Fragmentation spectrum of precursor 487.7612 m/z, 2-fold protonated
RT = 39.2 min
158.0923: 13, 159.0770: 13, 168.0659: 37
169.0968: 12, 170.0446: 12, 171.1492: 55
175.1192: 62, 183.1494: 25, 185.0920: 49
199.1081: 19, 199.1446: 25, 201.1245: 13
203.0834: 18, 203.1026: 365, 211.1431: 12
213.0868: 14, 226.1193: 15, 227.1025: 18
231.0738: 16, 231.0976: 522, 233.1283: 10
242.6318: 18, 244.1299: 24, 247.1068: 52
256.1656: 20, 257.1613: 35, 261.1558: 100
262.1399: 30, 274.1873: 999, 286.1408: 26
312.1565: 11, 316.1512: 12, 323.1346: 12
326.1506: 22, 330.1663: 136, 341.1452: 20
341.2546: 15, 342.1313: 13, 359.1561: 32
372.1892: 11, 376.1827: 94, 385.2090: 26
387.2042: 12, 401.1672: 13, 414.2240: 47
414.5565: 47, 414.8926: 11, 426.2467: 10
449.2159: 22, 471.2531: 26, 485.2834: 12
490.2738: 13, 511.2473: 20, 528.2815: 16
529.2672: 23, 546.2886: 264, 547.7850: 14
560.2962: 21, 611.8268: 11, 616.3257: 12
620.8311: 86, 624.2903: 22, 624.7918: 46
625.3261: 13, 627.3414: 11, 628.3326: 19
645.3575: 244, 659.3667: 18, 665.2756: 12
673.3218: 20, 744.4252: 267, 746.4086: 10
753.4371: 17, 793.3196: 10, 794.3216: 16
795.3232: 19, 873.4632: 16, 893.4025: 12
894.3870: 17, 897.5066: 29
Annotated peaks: y2 +NK at 261.1558, y3 +D at 376.1827, y5 +GI at 546.2886, y6 +V at 645.3575, y7 +V at 744.4252, y8 +E at 873.4632, b2 +TE at 231.0976, b3 +V at 330.1663, y2-NH3 at 244.1299, y3-NH3 at 359.1561, y4-H2O at 471.2531, y5-H2O at 528.2815, y5-NH3 at 529.2672, y6-H2O at 627.3414, y6-NH3 at 628.3326, b2-H2O at 213.0868, b3-H2O at 312.1565, a2 at 203.1026, int(VV-CO) at 171.1492, int(VV) at 199.1446, int(VVG) at 256.1656, int(GID) at 286.1408, int(EVVG) at 385.2090
Shortlist:
#1 TEVVGIDNK (prob. 0.99)
Modified residues: none | Molecular formula: C41H71N11O16 | Precursor error: -0.2 ppm | Bond coverage: 6 of 8 | Source protein: NADH oxidase (nox, O67007) | Protein positions: 77-85 | Organism: Aquifex aeolicus | Precursor neutral mass: 973.508 Da | Stretches of unproven order: G5-I6, N8-K9

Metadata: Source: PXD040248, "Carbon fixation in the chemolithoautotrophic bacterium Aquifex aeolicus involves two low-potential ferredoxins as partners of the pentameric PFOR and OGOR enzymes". The sample analysed here came from Aquifex aeolicus. Conditions of this sample: strain: VF5; material: cells; medium: SME mineral medium with H2/CO2 and thiosulfate; time: late exponential phase; extract: soluble fraction. Digestion enzyme: trypsin. Acquired on Q Exactive with HCD.